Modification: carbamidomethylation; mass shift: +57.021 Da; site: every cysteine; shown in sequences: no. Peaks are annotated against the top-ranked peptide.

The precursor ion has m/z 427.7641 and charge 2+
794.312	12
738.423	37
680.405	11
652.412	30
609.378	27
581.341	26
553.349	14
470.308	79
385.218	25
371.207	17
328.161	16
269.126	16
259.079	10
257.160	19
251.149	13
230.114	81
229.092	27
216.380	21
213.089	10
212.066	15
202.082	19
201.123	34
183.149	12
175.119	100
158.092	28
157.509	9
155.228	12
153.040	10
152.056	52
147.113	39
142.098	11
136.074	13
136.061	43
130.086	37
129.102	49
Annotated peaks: 175.12 = y1 +R | 470.31 = y4 +PVV | 385.22 = b3 +VER | 581.34 = b5 +PV | 680.41 = b6 +V | 158.09 = y1-NH3 | 257.16 = y2-NH3 | 609.38 = y5-NH3 | 738.42 = y6-NH3 | 201.12 = a2 | 553.35 = a5 | 652.41 = a6
Putative IDs:
1. VERPVVR, probability 75%
Observed mass: 853.514 Da

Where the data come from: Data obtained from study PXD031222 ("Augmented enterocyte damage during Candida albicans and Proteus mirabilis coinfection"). The study's record names Candida albicans and Proteus mirabilis HI4320. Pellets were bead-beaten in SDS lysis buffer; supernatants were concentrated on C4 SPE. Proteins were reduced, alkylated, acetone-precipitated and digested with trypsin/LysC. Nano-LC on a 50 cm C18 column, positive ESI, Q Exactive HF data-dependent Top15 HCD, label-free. Experimental condition: strain: HI4320; medium: KBM cell culture medium; treatment: none (unconditioned medium); time: 5 h. Cleavage enzyme: trypsin. Measurements were performed with Q Exactive HF as the instrument.